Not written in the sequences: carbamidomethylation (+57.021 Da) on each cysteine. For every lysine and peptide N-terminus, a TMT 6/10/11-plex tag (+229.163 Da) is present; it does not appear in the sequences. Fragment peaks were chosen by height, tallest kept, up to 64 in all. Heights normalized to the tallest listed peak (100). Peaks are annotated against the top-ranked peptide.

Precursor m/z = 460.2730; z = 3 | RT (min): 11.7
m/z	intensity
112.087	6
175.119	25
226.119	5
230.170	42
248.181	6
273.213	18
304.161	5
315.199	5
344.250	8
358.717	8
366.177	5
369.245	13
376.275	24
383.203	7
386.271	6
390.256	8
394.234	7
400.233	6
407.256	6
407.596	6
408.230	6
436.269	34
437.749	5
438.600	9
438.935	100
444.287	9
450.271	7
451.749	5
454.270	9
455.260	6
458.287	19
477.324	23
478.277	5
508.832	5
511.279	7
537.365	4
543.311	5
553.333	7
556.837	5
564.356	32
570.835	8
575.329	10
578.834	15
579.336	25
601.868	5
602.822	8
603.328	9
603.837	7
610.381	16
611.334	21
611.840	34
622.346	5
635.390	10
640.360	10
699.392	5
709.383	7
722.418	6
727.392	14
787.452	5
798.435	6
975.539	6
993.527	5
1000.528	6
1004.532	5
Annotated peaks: y1+ at 376.275 | y2+ at 477.324 | y3+ at 564.356 | y4+ at 635.390 | y5+ at 722.418 | y8+ at 993.527 | b1+ at 386.271 | b6++ at 408.230 | b7++ at 451.749 | y8-H2O+ at 975.539 | b3-NH3+ at 553.333 | b4-NH3+ at 640.360 | b5-NH3+ at 727.392 | b6-NH3+ at 798.435 | prec-H2O+++ at 454.270 | Imm-R-NH3 at 112.087 | intact tag at 230.170
Assignment: RPSSSASTK (prob. 99%)
PTMs: only the fixed ones
Elemental formula: C52[13C]8H105N15[15N]2O19
Mass error: -0.7 ppm
Explained intensity: 28%
Bonds covered: 6 of 8
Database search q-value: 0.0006
Species: Homo sapiens
Order taken from the database: P2-S4

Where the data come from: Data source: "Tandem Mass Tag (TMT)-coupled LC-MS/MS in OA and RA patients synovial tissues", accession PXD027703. Source species: Homo sapiens. Conditions of this sample: run type: fraction series; material: synovial tissue; mixed groups: rheumatoid arthritis pools and osteoarthritis pools; extract: high pH reversed-phase peptide fraction. Proteins were cut into peptides with trypsin. Instrument: Q Exactive, HCD.